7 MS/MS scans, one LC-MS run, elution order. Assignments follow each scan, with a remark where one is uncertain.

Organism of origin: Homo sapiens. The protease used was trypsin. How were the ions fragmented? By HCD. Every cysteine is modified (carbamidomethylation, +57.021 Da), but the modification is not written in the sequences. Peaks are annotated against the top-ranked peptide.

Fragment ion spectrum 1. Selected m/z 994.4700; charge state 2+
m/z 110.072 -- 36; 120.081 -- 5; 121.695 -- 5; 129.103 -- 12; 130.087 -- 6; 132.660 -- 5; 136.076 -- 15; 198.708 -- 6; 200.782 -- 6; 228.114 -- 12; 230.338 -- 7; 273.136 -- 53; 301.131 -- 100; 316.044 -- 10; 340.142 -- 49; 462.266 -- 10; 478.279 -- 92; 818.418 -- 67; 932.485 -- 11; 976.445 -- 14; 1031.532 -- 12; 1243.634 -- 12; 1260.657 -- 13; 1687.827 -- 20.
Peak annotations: y4 = 478.279 | y7 +PQN[+0.9840] = 818.418 | y9 +VN = 1031.532 | b2 +HY = 301.131 | a2 = 273.136 | imm H = 110.072 | imm F = 120.081 | imm Y = 136.076
Peptide call: HYTGPGDQTVNPQN[+0.9840]GFVR (confidence 0.90)
Bonds covered: 4 of 17
From protein: Probable ATP-dependent RNA helicase DDX20 (DDX20, Q9UHI6)
Protein positions: 615-632

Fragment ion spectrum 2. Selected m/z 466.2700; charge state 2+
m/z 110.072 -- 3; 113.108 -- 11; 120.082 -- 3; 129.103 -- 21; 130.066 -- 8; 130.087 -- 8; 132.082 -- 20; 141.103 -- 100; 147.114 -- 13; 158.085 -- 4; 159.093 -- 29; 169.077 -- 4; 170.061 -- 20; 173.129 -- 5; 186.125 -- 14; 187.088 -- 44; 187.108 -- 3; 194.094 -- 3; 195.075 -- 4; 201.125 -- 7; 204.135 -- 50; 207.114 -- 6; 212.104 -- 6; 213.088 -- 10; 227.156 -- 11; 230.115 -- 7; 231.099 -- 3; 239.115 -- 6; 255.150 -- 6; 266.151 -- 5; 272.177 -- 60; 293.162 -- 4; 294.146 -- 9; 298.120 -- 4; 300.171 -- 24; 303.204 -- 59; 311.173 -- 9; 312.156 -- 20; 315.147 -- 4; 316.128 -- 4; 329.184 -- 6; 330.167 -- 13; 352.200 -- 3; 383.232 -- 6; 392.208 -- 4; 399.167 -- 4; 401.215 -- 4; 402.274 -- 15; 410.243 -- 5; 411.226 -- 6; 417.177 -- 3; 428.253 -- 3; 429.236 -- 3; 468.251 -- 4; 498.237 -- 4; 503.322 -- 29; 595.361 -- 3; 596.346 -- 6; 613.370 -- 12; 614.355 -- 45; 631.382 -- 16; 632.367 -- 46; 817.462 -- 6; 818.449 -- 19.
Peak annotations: y1 +K = 147.114 | y2 +G = 204.135 | y3 +V = 303.204 | y4 +V = 402.274 | y5 +T = 503.322 | y6 +Q[+0.9840] = 632.367 | y7 +W = 818.449 | b2 +LW = 300.171 | y1-H2O = 129.103 | y1-NH3 = 130.087 | y2-H2O = 186.125 | y2-NH3 = 187.108 | y6-H2O = 614.355 | a2 = 272.177 | internal TV-CO = 173.129 | internal TV = 201.125 | internal Q[+0.9840]T-H2O = 213.088 | internal Q[+0.9840]T = 231.099 | internal Q[+0.9840]TV-H2O = 312.156 | internal Q[+0.9840]TV = 330.167 | internal WQ[+0.9840]T-H2O = 399.167 | internal WQ[+0.9840]T = 417.177 | internal Q[+0.9840]TVV = 429.236 | imm W = 159.093
Peptide call: LWQ[+0.9840]TVVGK (confidence 0.65) or LWQTVVGK as its M+1 isotope (confidence 0.35)
A deamidated peptide is hard to tell from a heavier isotope of the unmodified one.
From protein: Serine-threonine kinase receptor-associated protein (STRAP, Q9Y3F4)
Protein positions: 291-298

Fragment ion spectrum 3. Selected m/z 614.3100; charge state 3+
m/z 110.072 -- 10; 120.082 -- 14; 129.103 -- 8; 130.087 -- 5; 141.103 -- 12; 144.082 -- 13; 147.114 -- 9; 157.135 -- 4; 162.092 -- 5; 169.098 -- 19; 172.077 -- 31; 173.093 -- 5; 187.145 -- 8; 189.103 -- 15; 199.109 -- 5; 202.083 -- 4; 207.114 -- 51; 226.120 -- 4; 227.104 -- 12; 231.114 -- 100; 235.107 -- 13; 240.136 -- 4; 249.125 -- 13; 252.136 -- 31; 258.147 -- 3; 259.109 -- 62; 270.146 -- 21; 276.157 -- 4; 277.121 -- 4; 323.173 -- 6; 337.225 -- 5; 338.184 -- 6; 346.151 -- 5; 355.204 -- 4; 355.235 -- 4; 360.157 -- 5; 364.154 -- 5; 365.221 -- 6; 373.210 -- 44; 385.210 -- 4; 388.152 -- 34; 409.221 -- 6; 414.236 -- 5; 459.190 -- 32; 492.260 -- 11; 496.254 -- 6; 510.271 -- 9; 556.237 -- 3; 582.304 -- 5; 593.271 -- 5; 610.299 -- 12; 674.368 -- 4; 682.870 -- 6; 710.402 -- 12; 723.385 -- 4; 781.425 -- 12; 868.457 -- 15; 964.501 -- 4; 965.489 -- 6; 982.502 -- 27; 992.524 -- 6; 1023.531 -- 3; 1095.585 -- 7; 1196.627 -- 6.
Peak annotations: y1 +K = 147.114 | y2 +E = 276.157 | y3 +P = 373.210 | y4 +H = 510.271 | y7 +ASL = 781.425 | y8 +S = 868.457 | y9 +N = 982.502 | y10 +I = 1095.585 | y11 +T = 1196.627 | y13++ +PA = 682.870 | b2 +[+42.0106]-SF = 277.121 | y1-H2O = 129.103 | y1-NH3 = 130.087 | y2-H2O = 258.147 | y3-H2O = 355.204 | y4-H2O = 492.260 | b2-H2O = 259.109 | b3-H2O = 388.152 | b4-H2O = 459.190 | a2 = 249.125 | internal AP-CO = 141.103 | internal AP = 169.098 | internal AT = 173.093 | internal PE-CO = 199.109 | internal NS = 202.083 | internal PE = 227.104 | internal APA = 240.136 | internal PAT-H2O = 252.136 | internal PAT = 270.146 | internal SLH = 338.184 | internal ASLH = 409.221 | imm H = 110.072 | imm F = 120.082
Peptide call: [+42.0106]-SFEAPATINSASLHPEK (confidence 0.99)
Bonds covered: 11 of 16
From protein: Serine-threonine kinase receptor-associated protein (STRAP, Q9Y3F4)
Protein positions: 219-235

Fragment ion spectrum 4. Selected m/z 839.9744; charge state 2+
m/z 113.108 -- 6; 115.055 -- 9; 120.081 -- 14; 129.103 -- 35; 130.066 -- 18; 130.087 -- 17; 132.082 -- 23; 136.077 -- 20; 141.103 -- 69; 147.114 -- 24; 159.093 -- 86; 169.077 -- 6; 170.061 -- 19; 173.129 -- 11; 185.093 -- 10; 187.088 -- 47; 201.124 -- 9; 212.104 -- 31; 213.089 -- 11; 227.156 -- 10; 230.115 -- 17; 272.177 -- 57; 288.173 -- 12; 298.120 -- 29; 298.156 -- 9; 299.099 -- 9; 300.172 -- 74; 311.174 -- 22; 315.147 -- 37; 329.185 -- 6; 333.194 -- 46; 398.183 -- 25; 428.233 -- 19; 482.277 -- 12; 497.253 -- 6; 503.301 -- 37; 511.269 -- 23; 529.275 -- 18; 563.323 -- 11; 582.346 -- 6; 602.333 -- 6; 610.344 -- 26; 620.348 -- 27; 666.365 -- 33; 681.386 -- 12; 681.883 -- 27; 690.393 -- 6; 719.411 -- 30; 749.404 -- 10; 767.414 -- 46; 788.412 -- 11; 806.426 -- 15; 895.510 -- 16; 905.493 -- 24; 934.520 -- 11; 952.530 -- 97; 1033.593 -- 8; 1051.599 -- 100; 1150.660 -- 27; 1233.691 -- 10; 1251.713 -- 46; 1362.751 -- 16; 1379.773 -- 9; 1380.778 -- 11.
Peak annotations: y1 +K = 147.114 | y2 +W = 333.194 | y4 +GL = 503.301 | y5 +Y = 666.365 | y6 +T = 767.414 | y7 +K = 895.510 | y8 +G = 952.530 | y9 +V = 1051.599 | y10 +V = 1150.660 | y11 +T = 1251.713 | y12 +Q = 1379.773 | y12++ = 690.393 | b2 +LW = 300.172 | b3 +Q = 428.233 | b4 +T = 529.275 | y1-H2O = 129.103 | y1-NH3 = 130.087 | y6-H2O = 749.404 | y8-H2O = 934.520 | y9-H2O = 1033.593 | y12-NH3 = 1362.751 | y12-H2O++ = 681.386 | y12-NH3++ = 681.883 | b4-H2O = 511.269 | b5-H2O = 610.344 | a2 = 272.177 | internal TV-CO = 173.129 | internal TV = 201.124 | internal QT-H2O = 212.104 | internal QT = 230.115 | internal QTV-H2O = 311.174 | internal WQ = 315.147 | internal QTV = 329.185 | imm Y = 136.077 | imm W = 159.093 | y12 M+1 = 1380.778
Peptide call: LWQTVVGKTYGLWK (confidence 0.99)
Bonds covered: 11 of 13
From protein: Serine-threonine kinase receptor-associated protein (STRAP, Q9Y3F4)
Protein positions: 291-304

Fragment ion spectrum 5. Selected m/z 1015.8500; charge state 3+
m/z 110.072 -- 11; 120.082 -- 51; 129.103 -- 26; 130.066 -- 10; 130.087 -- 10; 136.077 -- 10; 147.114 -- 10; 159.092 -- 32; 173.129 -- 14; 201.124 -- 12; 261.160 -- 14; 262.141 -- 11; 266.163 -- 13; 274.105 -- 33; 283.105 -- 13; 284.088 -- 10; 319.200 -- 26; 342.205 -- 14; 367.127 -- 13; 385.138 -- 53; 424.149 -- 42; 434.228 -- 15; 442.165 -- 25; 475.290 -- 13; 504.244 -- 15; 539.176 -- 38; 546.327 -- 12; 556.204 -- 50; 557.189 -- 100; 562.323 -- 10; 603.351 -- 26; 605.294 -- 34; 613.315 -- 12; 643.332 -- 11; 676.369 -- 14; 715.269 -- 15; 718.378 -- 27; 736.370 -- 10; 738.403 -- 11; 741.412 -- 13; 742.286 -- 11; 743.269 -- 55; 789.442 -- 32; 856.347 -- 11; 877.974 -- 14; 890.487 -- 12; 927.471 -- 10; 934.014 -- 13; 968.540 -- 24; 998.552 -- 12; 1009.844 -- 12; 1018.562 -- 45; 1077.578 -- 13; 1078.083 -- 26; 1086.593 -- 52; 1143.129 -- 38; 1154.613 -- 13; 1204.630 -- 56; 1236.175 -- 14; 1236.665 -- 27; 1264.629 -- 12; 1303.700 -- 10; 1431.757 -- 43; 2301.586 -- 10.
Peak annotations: y1 +K = 147.114 | y3 +AT = 319.200 | y4 +D = 434.228 | y5 +K = 562.323 | y6 +N = 676.369 | y7 +L = 789.442 | y8 +T = 890.487 | y10 +GA = 1018.562 | y11 +W = 1204.630 | y12 +V = 1303.700 | y14 +GA = 1431.757 | y18++ = 934.014 | y21++ +GTF = 1086.593 | y22++ +I = 1143.129 | y23++ +W = 1236.175 | y1-H2O = 129.103 | y1-NH3 = 130.087 | y19-H2O++ = 998.552 | y21-H2O++ = 1077.578 | y21-NH3++ = 1078.083 | b3-H2O = 283.105 | b3-NH3 = 284.088 | b4-NH3 = 385.138 | b5-NH3 = 442.165 | b6-H2O = 556.204 | b6-NH3 = 557.189 | b7-H2O = 742.286 | b7-NH3 = 743.269 | b8-NH3 = 856.347 | prec-NH3+++ = 1009.844 | internal FL = 261.160 | internal HK = 266.163 | internal GDT = 274.105 | imm H = 110.072 | imm F = 120.082 | imm W = 159.092
Peptide call: QGDTGDWIGTFLGHKGAVWGATLNKDATK as its M+1 isotope (confidence 0.90)
Bonds covered: 15 of 28
From protein: Serine-threonine kinase receptor-associated protein (STRAP, Q9Y3F4)
Protein positions: 45-73

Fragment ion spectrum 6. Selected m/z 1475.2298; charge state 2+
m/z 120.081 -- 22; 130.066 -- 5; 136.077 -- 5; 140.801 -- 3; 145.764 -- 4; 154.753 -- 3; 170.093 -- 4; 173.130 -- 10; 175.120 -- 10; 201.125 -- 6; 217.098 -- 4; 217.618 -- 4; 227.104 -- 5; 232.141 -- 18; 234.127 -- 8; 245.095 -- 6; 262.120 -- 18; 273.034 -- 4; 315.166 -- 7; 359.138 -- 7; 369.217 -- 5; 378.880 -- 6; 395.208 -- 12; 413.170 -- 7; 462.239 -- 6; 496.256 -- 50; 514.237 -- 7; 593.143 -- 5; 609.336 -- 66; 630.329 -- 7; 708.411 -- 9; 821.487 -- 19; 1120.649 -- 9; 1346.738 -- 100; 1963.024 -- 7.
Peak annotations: y1 +R = 175.120 | y2 +G = 232.141 | y3 +Y = 395.208 | y4 +T = 496.256 | y5 +I = 609.336 | y6 +V = 708.411 | y7 +L = 821.487 | y10 +GEI = 1120.649 | y12 +PE = 1346.738 | b2 +SL = 201.125 | b3 +N = 315.166 | b4 +F = 462.239 | a2 = 173.130 | internal PE = 227.104 | internal NF-CO = 234.127 | internal NF = 262.120 | internal PEGE = 413.170 | imm F = 120.081 | imm Y = 136.077
Peptide call: SLNFNMSVSSMEYIPEGEILVITYGR (confidence 0.90)
Bonds covered: 12 of 25
From protein: Serine-threonine kinase receptor-associated protein (STRAP, Q9Y3F4)
Protein positions: 179-204

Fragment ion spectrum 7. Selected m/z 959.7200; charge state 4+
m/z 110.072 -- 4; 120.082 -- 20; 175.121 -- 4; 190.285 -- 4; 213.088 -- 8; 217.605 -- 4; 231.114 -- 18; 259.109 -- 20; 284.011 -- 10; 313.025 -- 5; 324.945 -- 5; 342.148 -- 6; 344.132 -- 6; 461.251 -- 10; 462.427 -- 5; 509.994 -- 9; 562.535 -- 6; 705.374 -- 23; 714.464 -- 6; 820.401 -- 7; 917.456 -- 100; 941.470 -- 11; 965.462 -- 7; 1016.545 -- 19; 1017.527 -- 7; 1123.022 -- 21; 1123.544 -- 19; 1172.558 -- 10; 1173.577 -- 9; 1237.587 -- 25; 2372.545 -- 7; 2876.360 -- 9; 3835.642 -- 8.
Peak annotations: y1 +R = 175.121 | y4 +SAQ = 461.251 | y6 +ML = 705.374 | y7 +D = 820.401 | y8 +P = 917.456 | b16++ = 965.462 | b19++ +ADE = 1123.022 | b20++ +V = 1172.558 | internal PD = 213.088 | internal PDM = 344.132 | imm H = 110.072 | imm F = 120.082
Peptide call: MFFHFSEILDGNQLHIADEVEFTVVPDMLSAQR (confidence 0.90)
Bonds covered: 8 of 32
From protein: Cold shock domain-containing protein E1 (CSDE1, O75534)
Protein positions: 372-404